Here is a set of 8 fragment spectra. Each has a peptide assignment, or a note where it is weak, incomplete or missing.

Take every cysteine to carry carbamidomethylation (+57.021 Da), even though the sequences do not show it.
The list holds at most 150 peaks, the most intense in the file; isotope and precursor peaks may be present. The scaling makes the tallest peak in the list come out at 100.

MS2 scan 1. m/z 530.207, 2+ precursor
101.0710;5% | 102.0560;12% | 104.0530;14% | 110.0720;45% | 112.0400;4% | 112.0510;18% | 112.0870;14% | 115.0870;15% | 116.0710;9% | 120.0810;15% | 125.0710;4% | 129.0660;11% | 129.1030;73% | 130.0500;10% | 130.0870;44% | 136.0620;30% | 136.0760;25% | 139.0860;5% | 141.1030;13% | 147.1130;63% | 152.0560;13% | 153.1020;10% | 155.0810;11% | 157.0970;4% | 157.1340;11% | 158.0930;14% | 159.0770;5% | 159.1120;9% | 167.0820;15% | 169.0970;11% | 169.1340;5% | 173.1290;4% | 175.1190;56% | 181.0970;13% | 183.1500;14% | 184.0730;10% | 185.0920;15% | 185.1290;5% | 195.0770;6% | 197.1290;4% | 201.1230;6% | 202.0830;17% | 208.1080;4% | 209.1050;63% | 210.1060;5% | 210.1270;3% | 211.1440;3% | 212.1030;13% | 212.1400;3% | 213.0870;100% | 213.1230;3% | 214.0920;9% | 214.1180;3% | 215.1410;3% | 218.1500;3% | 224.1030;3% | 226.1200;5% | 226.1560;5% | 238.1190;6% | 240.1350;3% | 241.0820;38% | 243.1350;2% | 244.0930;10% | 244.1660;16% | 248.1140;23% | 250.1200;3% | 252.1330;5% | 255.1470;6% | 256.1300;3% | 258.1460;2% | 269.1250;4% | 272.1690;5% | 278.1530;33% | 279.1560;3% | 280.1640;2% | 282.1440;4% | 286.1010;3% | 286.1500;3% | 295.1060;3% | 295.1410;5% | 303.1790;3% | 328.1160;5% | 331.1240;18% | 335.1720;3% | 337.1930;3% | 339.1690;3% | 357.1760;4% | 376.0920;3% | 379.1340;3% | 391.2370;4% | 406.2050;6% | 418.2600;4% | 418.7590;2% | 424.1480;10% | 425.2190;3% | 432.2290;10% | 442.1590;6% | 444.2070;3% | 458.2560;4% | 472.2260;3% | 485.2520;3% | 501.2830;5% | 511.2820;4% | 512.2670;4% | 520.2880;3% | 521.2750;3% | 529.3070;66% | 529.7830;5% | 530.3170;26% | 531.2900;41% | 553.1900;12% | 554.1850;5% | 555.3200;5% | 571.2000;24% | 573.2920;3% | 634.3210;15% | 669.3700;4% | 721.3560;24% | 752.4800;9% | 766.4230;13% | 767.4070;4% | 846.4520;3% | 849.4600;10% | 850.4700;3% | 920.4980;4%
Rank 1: (+42.01)-S(+79.97)ESNELMK - almost certain
Fragment ions: 102.0560 -> E immonium, 104.0530 -> M immonium, 129.1030 -> y1-H2O, 130.0870 -> y1-NH3, 147.1130 -> y1, 241.0820 -> b2-H3PO4, 252.1330 -> y4-NH3++, 278.1530 -> y2, 279.1560 -> y2 iso1, 328.1160 -> b3-H3PO4, 331.1240 -> int(ESN), 339.1690 -> int(NEL-H2O), 357.1760 -> int(NEL), 391.2370 -> y3, 442.1590 -> b4-H3PO4, 444.2070 -> int(SNEL), 571.2000 -> b5-H3PO4, 634.3210 -> y5, 721.3560 -> y6

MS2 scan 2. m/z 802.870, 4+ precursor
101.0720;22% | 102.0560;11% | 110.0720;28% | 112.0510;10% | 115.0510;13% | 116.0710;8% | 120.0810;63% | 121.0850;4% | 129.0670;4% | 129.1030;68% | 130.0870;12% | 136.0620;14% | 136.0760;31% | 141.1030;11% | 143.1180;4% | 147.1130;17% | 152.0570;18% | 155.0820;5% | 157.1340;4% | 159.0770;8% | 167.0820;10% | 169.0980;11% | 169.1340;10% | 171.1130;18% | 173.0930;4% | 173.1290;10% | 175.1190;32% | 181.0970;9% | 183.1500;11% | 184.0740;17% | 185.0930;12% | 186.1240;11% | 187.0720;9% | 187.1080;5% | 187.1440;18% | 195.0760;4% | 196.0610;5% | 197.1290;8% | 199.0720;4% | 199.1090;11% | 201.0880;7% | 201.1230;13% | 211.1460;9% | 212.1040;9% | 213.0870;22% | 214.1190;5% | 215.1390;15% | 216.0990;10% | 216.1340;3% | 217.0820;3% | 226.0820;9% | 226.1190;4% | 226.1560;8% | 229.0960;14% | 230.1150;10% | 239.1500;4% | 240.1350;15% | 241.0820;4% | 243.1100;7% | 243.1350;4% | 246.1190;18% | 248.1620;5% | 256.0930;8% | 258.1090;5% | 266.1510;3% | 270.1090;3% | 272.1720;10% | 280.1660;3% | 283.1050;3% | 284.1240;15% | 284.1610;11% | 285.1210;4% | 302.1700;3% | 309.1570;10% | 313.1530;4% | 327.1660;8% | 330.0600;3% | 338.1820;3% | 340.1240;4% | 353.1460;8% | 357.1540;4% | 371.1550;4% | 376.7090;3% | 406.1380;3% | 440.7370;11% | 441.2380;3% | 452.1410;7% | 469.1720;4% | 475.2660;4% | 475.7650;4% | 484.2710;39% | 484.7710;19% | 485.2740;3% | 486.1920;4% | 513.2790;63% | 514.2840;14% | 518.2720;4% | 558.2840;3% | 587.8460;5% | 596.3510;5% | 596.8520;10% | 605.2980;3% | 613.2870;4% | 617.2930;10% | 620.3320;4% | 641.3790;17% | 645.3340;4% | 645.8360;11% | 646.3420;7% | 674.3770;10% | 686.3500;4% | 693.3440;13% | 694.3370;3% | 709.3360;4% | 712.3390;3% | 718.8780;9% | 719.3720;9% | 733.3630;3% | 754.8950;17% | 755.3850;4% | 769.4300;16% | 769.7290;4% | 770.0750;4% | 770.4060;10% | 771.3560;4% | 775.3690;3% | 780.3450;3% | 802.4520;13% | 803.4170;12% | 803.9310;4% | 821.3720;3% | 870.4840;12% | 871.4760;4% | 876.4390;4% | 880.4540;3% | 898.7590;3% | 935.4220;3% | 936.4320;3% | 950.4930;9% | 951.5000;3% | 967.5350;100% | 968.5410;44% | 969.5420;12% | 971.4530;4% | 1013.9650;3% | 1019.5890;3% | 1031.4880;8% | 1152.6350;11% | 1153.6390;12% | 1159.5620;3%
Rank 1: GGNQESTY(+79.97)SNRPKTGDPDASVPTQKPSGPR - less likely; alternatively GGNQES(+79.97)TYSNRPKTGDPDASVPTQKPSGPR - less likely; alternatively GGNQESTYS(+79.97)NRPKTGDPDASVPTQKPSGPR - less likely; alternatively GGNQEST(+79.97)YSNRPKTGDPDASVPTQKPSGPR - less likely
Fragment ions under the best match: 101.0720 -> Q immonium, 102.0560 -> E immonium, 115.0510 -> b2, 136.0760 -> Y immonium, 175.1190 -> y1, 229.0960 -> b3, 266.1510 -> int(SVP-H2O), 270.1090 -> int(GDP), 272.1720 -> y2, 284.1240 -> int(PDA), 284.1610 -> int(SVP), 309.1570 -> int(PTQ-H2O), 327.1660 -> int(PTQ), 340.1240 -> b4-NH3, 357.1540 -> b4, 371.1550 -> int(TGDP), 376.7090 -> y7-NH3++, 469.1720 -> b5-NH3, 475.2660 -> y9-H2O++, 475.7650 -> y9-H2O++ iso1, 484.2710 -> y9++, 484.7710 -> y9++ iso1, 485.2740 -> y9++ iso2, 486.1920 -> b5, 513.2790 -> y5, 514.2840 -> y5 iso1, 641.3790 -> y6, 718.8780 -> y14++, 769.4300 -> y7, 780.3450 -> b22+++, 870.4840 -> y8, 950.4930 -> y9-NH3, 951.5000 -> y9-NH3 iso1, 967.5350 -> y9, 968.5410 -> y9 iso1, 969.5420 -> y9 iso2, 1153.6390 -> y11

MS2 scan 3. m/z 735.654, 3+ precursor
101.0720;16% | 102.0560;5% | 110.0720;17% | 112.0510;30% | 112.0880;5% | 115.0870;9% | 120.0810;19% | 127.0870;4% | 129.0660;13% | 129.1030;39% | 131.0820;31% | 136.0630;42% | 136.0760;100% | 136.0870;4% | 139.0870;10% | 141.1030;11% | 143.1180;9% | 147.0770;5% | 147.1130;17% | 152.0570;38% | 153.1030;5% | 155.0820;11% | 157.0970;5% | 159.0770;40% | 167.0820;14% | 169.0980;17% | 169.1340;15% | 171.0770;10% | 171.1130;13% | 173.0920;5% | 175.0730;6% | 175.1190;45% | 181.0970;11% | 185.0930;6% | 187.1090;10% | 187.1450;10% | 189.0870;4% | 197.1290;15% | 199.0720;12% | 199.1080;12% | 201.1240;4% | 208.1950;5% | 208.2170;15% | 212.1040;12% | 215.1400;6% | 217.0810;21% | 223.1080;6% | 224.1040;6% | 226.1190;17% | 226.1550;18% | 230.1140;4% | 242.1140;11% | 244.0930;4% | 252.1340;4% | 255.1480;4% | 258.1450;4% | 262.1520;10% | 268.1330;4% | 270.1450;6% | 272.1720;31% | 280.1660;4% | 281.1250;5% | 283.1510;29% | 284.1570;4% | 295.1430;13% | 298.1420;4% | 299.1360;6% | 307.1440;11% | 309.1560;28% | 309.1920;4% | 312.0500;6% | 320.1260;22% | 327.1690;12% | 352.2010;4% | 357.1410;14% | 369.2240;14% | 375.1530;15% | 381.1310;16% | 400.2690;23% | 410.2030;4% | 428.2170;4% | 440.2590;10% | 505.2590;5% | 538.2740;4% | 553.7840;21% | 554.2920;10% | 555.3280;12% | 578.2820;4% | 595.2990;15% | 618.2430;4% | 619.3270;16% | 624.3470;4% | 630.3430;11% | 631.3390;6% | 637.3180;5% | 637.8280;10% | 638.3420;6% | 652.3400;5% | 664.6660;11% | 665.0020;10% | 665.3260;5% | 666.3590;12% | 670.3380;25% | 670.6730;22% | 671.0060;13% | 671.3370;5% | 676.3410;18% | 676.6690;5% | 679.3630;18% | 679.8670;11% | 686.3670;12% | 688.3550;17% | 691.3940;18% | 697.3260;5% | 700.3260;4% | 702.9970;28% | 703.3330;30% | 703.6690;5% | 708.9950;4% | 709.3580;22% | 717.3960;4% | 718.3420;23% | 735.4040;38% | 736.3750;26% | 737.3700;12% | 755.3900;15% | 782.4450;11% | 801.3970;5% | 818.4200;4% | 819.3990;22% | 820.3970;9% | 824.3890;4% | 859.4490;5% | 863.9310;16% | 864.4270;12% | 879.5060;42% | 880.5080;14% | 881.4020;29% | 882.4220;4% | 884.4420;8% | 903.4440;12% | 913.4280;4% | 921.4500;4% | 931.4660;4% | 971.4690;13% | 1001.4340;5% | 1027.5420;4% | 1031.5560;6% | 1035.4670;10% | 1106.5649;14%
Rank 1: GRS(+79.97)PGTGPQT(+79.97)PKGDGSFAATR - highly likely
Fragment ions: 101.0720 -> Q immonium, 112.0880 -> R-NH3 immonium, 120.0810 -> F immonium, 175.1190 -> y1, 283.1510 -> b3-H3PO4, 284.1570 -> b3-H3PO4 iso1, 381.1310 -> b3, 505.2590 -> y10++, 538.2740 -> b6-H3PO4, 553.7840 -> y11++, 595.2990 -> b7-H3PO4, 618.2430 -> b6-H2O, 652.3400 -> y6, 702.9970 -> precursor-H3PO4+++, 703.3330 -> precursor-H3PO4+++ iso1, 703.6690 -> precursor-H3PO4+++ iso2, 709.3580 -> y7, 824.3890 -> y8, 863.9310 -> y18-H3PO4++, 864.4270 -> y18-H3PO4++ iso1, 881.4020 -> y9, 1001.4340 -> b10-H3PO4, 1106.5649 -> y11

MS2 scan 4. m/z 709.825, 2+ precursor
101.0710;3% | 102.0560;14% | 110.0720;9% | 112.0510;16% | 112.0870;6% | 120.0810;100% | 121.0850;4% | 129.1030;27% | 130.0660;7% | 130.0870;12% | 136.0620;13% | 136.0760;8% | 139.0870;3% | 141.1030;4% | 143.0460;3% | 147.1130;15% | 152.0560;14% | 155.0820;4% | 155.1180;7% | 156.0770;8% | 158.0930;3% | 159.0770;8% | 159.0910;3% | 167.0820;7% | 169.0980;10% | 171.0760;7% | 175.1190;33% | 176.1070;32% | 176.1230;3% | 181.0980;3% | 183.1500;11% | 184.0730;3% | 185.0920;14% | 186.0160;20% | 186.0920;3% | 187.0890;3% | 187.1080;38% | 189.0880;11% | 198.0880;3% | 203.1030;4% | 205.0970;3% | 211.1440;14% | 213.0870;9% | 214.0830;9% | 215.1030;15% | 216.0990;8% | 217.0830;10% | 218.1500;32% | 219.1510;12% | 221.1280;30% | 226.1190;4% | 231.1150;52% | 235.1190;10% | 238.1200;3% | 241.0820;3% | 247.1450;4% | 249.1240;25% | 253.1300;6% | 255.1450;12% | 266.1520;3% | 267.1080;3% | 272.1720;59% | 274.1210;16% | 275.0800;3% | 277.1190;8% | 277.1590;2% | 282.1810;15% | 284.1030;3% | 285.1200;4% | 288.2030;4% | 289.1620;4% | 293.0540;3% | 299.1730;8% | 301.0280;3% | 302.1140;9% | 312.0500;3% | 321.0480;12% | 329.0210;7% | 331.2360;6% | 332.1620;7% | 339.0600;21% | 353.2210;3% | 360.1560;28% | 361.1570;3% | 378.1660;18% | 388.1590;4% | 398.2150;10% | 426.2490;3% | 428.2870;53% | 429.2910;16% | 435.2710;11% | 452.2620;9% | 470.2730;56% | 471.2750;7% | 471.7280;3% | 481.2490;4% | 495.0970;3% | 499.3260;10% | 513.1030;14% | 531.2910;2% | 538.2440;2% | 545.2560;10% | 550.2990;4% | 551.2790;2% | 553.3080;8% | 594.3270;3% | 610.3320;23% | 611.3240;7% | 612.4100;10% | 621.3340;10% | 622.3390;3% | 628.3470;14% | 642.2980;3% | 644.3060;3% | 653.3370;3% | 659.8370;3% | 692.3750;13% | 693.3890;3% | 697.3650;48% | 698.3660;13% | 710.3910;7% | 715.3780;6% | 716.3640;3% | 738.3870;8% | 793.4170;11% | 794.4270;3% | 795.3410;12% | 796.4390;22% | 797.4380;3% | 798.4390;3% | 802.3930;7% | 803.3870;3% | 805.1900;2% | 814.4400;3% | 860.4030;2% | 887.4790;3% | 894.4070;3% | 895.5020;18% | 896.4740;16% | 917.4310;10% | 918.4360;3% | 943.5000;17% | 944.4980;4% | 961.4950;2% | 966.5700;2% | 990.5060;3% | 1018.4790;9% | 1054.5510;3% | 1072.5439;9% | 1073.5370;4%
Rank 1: FTEFVSGT(+79.97)PTPR - about even; alternatively FTEFVS(+79.97)GTPTPR - about even
Fragment ions under the best match: 102.0560 -> E immonium, 112.0870 -> R-NH3 immonium, 120.0810 -> F immonium, 121.0850 -> F immonium iso1, 158.0930 -> y1-NH3, 175.1190 -> y1, 176.1230 -> y1 iso1, 221.1280 -> a2, 231.1150 -> b2-H2O, 249.1240 -> b2, 255.1450 -> y2-NH3, 272.1720 -> y2, 360.1560 -> b3-H2O, 361.1570 -> b3-H2O iso1, 378.1660 -> b3, 452.2620 -> y4-H2O, 470.2730 -> y4, 471.2750 -> y4 iso1, 553.3080 -> y5-H3PO4, 610.3320 -> y6-H3PO4, 697.3650 -> y7-H3PO4, 698.3660 -> y7-H3PO4 iso1, 795.3410 -> y7, 796.4390 -> y8-H3PO4, 797.4380 -> y8-H3PO4 iso1, 894.4070 -> y8, 943.5000 -> y9-H3PO4, 944.4980 -> y9-H3PO4 iso1, 1072.5439 -> y10-H3PO4

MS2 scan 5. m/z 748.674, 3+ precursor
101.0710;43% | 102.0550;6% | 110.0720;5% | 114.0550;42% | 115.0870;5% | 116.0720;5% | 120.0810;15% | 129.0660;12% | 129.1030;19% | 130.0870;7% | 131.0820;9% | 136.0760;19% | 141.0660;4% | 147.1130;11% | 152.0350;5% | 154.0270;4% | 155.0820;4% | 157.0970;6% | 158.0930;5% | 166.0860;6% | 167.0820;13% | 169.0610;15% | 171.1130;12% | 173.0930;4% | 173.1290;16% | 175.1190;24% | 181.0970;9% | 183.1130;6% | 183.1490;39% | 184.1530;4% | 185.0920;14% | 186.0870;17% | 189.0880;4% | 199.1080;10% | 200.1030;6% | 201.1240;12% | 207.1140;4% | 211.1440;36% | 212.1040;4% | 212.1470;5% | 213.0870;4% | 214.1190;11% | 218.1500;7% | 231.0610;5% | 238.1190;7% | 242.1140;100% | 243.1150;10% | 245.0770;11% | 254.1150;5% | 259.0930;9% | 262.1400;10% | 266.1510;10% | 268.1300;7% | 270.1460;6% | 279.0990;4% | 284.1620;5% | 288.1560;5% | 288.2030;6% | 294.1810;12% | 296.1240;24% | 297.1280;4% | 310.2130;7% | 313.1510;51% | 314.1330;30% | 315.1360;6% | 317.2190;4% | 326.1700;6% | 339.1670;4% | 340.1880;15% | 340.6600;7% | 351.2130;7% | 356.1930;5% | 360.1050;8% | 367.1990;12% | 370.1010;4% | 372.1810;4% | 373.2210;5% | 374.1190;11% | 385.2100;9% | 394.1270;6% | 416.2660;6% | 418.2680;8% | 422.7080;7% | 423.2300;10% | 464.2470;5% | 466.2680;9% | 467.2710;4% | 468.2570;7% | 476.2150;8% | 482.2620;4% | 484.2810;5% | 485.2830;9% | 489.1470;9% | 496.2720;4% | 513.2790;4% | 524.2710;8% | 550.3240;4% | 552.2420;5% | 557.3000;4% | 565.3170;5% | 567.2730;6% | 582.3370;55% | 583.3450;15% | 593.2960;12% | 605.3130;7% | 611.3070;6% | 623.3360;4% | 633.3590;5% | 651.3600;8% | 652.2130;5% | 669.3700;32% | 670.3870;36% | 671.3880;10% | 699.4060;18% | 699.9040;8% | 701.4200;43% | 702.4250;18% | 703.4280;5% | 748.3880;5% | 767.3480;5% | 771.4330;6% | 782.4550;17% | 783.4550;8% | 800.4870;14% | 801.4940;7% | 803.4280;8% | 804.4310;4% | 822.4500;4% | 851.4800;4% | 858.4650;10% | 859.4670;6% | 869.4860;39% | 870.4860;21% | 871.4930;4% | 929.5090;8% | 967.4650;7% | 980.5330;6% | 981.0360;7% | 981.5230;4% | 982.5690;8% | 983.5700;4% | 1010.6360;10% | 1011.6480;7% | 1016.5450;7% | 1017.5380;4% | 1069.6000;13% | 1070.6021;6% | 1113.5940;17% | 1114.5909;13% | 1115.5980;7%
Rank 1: (+42.01)-AQAYDDEELSISLSPS(+79.97)QIR - highly likely
Fragment ions: 101.0710 -> Q immonium, 102.0550 -> E immonium, 114.0550 -> b1, 136.0760 -> Y immonium, 158.0930 -> y1-NH3, 175.1190 -> y1, 214.1190 -> a2, 242.1140 -> b2, 243.1150 -> b2 iso1, 270.1460 -> int(SIS-H2O), 288.1560 -> int(SIS), 288.2030 -> y2, 296.1240 -> b3-NH3, 297.1280 -> b3-NH3 iso1, 313.1510 -> b3, 340.6600 -> y5++, 360.1050 -> int(DDE), 374.1190 -> int(DEE), 385.2100 -> int(SLSP), 394.1270 -> int(YDD), 416.2660 -> y3, 476.2150 -> b4, 485.2830 -> y4-H3PO4, 489.1470 -> int(DDEE), 582.3370 -> y5-H3PO4, 583.3450 -> y5-H3PO4 iso1, 669.3700 -> y6-H3PO4, 767.3480 -> y6, 782.4550 -> y7-H3PO4, 783.4550 -> y7-H3PO4 iso1, 869.4860 -> y8-H3PO4, 870.4860 -> y8-H3PO4 iso1, 871.4930 -> y8-H3PO4 iso2, 967.4650 -> y8, 982.5690 -> y9-H3PO4, 983.5700 -> y9-H3PO4 iso1, 1069.6000 -> y10-H3PO4, 1070.6021 -> y10-H3PO4 iso1

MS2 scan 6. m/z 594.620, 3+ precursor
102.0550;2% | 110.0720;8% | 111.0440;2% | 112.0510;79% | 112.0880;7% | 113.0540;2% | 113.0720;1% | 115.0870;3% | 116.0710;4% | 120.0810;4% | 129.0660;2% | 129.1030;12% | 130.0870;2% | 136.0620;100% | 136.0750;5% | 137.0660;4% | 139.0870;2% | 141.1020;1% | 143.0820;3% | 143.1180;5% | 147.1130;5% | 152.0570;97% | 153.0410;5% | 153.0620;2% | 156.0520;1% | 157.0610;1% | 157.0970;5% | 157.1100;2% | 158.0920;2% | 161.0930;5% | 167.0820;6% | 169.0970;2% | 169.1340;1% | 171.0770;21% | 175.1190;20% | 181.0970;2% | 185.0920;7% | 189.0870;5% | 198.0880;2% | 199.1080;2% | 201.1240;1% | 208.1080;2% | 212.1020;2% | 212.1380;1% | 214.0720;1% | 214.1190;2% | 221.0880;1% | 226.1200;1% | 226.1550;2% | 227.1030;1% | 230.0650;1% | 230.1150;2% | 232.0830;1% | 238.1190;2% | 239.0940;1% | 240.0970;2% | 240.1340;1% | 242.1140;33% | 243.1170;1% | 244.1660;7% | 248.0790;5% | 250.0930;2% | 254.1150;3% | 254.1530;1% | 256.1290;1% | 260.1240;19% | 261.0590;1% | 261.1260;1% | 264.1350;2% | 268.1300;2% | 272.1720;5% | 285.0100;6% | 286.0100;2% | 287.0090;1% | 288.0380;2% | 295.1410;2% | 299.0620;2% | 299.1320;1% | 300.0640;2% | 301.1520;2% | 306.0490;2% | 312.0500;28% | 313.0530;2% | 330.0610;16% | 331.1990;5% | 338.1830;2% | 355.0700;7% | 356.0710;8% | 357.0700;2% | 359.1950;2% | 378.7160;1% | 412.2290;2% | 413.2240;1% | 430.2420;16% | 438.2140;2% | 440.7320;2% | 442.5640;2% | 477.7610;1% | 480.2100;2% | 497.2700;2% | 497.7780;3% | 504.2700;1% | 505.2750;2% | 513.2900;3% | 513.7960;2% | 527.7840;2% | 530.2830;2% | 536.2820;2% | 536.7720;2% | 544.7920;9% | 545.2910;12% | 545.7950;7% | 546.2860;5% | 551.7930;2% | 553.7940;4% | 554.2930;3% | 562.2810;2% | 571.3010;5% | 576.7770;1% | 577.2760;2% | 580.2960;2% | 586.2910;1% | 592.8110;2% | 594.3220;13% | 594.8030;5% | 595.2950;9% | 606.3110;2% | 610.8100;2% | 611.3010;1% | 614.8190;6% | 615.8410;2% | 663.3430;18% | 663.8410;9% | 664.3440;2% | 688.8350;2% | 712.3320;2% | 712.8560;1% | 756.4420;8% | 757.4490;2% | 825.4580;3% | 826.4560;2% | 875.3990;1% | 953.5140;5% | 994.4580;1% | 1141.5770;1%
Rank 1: TSAVPSSTGAS(+79.97)PTKPSAR - almost certain
Fragment ions: 112.0880 -> R-NH3 immonium, 157.1100 -> y1-H2O, 158.0920 -> y1-NH3, 161.0930 -> a2, 171.0770 -> b2-H2O, 175.1190 -> y1, 189.0870 -> b2, 212.1020 -> int(TGA-H2O), 230.1150 -> int(TGA), 238.1190 -> int(PSA-H2O), 242.1140 -> b3-H2O, 243.1170 -> b3-H2O iso1, 256.1290 -> int(PSA), 260.1240 -> b3, 261.1260 -> b3 iso1, 331.1990 -> a4, 359.1950 -> b4, 412.2290 -> y4-H2O, 430.2420 -> y4, 527.7840 -> y11-H3PO4++, 571.3010 -> y12-H3PO4++, 576.7770 -> y11++, 577.2760 -> y11++ iso1, 614.8190 -> y13-H3PO4++, 663.3430 -> y14-H3PO4++, 663.8410 -> y14-H3PO4++ iso1, 664.3440 -> y14-H3PO4++ iso2, 712.3320 -> y14++, 756.4420 -> y7, 757.4490 -> y7 iso1, 825.4580 -> y8-H3PO4, 826.4560 -> y8-H3PO4 iso1, 953.5140 -> y10-H3PO4

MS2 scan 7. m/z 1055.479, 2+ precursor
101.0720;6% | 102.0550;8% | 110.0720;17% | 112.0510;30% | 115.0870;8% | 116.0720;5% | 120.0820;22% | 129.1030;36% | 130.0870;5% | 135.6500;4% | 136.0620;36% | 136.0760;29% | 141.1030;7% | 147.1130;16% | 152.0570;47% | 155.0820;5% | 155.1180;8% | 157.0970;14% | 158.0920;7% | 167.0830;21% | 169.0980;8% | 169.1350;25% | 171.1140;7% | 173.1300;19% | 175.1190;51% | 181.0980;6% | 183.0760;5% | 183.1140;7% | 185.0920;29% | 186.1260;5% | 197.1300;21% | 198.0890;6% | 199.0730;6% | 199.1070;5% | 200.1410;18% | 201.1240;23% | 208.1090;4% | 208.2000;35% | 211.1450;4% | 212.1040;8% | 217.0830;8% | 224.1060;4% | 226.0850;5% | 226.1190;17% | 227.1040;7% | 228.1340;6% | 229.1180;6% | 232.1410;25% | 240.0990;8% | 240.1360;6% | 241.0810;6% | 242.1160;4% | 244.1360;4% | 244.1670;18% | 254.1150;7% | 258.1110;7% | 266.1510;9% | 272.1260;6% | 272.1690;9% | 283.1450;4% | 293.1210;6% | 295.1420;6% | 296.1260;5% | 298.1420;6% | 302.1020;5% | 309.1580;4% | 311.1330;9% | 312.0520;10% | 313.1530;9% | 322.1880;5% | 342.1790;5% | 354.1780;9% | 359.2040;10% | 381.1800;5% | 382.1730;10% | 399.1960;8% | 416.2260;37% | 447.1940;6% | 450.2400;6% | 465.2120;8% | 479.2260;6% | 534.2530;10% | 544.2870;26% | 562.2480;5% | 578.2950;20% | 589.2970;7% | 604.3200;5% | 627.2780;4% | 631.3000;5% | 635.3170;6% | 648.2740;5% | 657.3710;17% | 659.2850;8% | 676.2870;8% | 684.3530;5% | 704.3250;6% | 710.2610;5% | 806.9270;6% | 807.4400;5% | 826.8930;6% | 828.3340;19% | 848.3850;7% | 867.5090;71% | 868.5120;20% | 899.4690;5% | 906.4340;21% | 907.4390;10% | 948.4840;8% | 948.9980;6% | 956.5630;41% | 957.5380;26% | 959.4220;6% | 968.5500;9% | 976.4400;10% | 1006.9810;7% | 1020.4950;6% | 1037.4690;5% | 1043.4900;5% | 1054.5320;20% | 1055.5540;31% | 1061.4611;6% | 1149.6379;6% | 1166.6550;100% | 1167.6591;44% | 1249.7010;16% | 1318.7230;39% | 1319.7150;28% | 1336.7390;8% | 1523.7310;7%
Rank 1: VPS(+79.97)PSGAST(+79.97)PTTPLLQGPSR - more likely than not; alternatively VPSPS(+79.97)GAST(+79.97)PTTPLLQGPSR - less likely
Fragment ions under the best match: 101.0720 -> Q immonium, 158.0920 -> y1-NH3, 169.1350 -> a2, 175.1190 -> y1, 197.1300 -> b2, 242.1160 -> int(PSG), 266.1510 -> b3-H3PO4, 313.1530 -> int(PSGA), 342.1790 -> y3-NH3, 359.2040 -> y3, 399.1960 -> y4-NH3, 416.2260 -> y4, 450.2400 -> b5-H3PO4, 544.2870 -> y5, 578.2950 -> b7-H3PO4, 657.3710 -> y6, 867.5090 -> y8, 868.5120 -> y8 iso1, 968.5500 -> y9, 1149.6379 -> y11-NH3, 1166.6550 -> y11, 1167.6591 -> y11 iso1, 1249.7010 -> y12-H3PO4, 1336.7390 -> y13-H3PO4

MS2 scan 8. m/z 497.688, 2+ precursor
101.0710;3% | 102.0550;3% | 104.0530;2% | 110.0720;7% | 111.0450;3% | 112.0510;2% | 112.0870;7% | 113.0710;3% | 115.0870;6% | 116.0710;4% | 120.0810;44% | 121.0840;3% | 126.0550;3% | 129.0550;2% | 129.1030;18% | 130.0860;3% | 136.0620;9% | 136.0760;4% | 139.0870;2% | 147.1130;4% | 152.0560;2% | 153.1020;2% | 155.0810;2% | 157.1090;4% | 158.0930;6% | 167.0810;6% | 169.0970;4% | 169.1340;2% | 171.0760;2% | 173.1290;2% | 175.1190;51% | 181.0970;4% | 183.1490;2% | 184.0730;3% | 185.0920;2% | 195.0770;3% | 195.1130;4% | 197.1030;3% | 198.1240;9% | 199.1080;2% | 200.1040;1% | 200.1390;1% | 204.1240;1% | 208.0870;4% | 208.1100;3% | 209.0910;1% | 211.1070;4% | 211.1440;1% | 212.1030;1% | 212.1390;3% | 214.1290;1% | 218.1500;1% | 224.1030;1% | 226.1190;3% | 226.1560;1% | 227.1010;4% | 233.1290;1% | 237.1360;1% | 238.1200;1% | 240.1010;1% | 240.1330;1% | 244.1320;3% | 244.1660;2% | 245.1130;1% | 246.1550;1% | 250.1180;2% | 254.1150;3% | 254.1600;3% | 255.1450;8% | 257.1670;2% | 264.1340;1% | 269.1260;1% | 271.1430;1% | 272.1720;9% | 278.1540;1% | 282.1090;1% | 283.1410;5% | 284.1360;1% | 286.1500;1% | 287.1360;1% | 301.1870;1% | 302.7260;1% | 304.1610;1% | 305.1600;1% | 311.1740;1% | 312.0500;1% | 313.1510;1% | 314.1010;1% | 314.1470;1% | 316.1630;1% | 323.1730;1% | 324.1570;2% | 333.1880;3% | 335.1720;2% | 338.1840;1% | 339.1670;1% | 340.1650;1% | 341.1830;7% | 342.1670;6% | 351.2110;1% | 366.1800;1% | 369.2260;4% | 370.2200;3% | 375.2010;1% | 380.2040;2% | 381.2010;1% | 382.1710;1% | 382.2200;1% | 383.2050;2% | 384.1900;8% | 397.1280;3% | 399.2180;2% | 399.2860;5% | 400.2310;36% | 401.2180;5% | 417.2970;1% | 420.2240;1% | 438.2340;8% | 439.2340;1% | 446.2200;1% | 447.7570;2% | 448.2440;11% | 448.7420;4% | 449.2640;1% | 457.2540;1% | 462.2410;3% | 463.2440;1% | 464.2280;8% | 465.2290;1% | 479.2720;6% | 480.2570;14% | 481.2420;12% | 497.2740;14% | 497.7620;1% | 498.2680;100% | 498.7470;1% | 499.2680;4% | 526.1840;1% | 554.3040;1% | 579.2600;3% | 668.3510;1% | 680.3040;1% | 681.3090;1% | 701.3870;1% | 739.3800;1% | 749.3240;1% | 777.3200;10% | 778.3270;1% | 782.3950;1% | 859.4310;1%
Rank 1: FS(+79.97)TDMSAR - highly likely; alternatively FST(+79.97)DMSAR - less likely
Fragment ions under the best match: 104.0530 -> M immonium, 112.0870 -> R-NH3 immonium, 120.0810 -> F immonium, 121.0840 -> F immonium iso1, 157.1090 -> y1-H2O, 158.0930 -> y1-NH3, 175.1190 -> y1, 224.1030 -> y4-NH3++, 246.1550 -> y2, 316.1630 -> y3-NH3, 333.1880 -> y3, 446.2200 -> y4-H2O, 464.2280 -> y4, 465.2290 -> y4 iso1, 579.2600 -> y5, 680.3040 -> y6, 749.3240 -> y7-H3PO4

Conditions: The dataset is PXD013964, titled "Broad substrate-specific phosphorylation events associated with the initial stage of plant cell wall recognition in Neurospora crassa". The sample was obtained from Neurospora crassa. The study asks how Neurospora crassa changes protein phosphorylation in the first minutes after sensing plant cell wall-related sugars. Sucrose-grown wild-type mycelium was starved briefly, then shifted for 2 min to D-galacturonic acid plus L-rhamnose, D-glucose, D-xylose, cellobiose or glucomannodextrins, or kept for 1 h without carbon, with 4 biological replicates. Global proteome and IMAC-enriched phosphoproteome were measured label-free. Proteins were cut into peptides with trypsin. The instrument used was Q Exactive.